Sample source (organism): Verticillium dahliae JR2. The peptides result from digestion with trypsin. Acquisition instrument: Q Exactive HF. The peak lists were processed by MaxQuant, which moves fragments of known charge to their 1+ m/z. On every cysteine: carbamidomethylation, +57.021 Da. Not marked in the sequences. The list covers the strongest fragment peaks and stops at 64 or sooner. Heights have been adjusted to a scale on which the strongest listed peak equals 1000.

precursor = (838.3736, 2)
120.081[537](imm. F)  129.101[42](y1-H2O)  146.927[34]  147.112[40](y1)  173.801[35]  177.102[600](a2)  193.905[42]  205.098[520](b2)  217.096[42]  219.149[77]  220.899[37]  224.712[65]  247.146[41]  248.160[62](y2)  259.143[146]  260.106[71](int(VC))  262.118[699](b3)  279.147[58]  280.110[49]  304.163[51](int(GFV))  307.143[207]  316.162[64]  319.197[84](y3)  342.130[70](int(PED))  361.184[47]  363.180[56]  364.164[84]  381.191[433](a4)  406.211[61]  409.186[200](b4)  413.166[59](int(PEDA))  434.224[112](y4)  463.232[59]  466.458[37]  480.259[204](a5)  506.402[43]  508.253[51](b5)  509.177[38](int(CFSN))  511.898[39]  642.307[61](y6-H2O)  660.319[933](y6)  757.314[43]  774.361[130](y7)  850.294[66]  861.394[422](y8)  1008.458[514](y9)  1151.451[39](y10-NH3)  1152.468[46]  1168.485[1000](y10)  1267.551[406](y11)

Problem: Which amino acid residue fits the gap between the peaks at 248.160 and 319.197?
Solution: With a residue mass of 71.037, alanine (A) matches the gap of 71.037.

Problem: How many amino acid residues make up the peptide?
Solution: Its length is 15 residues.

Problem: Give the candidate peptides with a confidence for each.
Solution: GFGFVCFSNPEDATK, high

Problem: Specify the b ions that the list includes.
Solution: b2, b3, b4 and b5.